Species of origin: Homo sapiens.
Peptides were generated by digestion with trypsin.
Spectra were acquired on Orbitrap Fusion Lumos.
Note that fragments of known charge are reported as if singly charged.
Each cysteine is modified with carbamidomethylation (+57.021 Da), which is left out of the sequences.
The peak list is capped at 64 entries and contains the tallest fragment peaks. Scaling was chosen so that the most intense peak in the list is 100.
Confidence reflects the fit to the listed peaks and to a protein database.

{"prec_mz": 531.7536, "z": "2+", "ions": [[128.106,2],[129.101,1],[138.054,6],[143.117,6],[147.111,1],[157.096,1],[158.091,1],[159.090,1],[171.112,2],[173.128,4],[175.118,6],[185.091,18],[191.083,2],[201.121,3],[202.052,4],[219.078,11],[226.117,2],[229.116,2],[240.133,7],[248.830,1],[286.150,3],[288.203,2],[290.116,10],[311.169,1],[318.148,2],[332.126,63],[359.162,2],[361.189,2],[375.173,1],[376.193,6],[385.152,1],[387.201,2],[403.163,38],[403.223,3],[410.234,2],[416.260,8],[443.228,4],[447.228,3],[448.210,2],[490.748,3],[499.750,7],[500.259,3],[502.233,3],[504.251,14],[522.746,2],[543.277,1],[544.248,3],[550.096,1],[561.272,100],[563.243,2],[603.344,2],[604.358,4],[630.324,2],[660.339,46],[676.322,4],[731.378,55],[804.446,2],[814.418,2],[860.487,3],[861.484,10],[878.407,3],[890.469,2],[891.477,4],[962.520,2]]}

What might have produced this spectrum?
(ac)-AAM(ox)AVGGAGGSR
Posterior probability: 0.99
Other possibilities: none found

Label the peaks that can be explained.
{"143.12": "AV-CO internal", "157.10": "a2", "158.09": "y1-NH3", "171.11": "AV internal", "175.12": "y1", "185.09": "b2", "191.08": "AM(ox)-CO internal", "219.08": "AM(ox) internal", "290.12": "AM(ox)A internal", "318.15": "M(ox)AV internal", "332.13": "b3", "359.16": "y4-NH3", "376.19": "y4", "385.15": "b4-H2O", "403.16": "b4", "447.23": "y5", "499.75": "precursor-CH4SO^2+", "502.23": "b5", "504.25": "y6", "522.75": "precursor-H2O^2+", "544.25": "y7-NH3", "561.27": "y7", "660.34": "y8", "731.38": "y9", "814.42": "y10-CH4SO", "878.41": "y10"}

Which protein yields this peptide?
Protein arginine N-methyltransferase 5 (PRMT5, O14744), residues 2 to 13.